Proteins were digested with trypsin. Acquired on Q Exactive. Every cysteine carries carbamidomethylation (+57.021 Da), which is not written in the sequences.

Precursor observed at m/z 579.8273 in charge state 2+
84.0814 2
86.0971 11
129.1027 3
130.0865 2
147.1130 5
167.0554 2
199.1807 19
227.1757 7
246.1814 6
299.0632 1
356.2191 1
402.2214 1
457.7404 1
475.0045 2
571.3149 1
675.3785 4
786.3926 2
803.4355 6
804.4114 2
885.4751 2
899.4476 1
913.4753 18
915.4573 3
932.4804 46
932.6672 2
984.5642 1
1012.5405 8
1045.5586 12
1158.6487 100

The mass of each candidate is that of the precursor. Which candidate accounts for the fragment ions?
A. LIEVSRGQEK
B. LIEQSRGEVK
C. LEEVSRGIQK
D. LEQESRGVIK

The answer is B.

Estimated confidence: 99%
Annotation:
- y1 +K, 147.1130
- y2 +V, 246.1814
- y6, 675.3785
- y7 +Q, 803.4355
- y7^2, 402.2214
- y8 +E, 932.4804
- y9 +I, 1045.5586
- b2 +LI, 227.1757
- b3 +E, 356.2191
- b5 +QS, 571.3149
- b8 +RGE, 913.4753
- b9 +V, 1012.5405
- y1-H2O, 129.1027
- y1-NH3, 130.0865
- y8-NH3, 915.4573
- y8-H2O^2, 457.7404
- a2, 199.1807
- a8, 885.4751
- precursor, 1158.6487
- imm. K-NH3, 84.0814
- imm. L/I, 86.0971